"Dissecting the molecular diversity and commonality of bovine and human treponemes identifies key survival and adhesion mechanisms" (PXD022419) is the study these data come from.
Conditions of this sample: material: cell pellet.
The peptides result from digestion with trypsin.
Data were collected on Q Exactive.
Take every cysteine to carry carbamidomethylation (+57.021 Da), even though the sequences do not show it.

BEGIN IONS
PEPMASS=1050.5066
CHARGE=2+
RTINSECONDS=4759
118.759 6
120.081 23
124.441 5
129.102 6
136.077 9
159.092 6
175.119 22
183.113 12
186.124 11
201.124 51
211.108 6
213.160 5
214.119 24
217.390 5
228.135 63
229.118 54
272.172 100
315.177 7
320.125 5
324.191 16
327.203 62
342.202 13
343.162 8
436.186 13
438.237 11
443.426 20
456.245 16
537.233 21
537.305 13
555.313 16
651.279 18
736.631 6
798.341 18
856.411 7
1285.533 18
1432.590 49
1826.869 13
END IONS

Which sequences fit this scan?
EVLNVIFGDLSDFNTCEK, high, 99%

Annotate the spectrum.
{"imm F": 120.081, "y(1)-H2O": 129.102, "int(NV-CO)": 186.124, "a(2)": 201.124, "b(2)-H2O": 211.108, "int(VL)": 213.160, "int(NV)": 214.119, "int(LN)": 228.135, "b(2)": 229.118, "int(FGD)": 320.125, "b(3)-H2O": 324.191, "int(VLN)": 327.203, "b(3)": 342.202, "y(3)": 436.186, "b(4)-H2O": 438.237, "b(4)": 456.245, "y(4)": 537.233, "b(5)-H2O": 537.305, "b(5)": 555.313, "y(5)": 651.279, "y(6)": 798.341, "y(11)": 1285.533, "y(12)": 1432.590}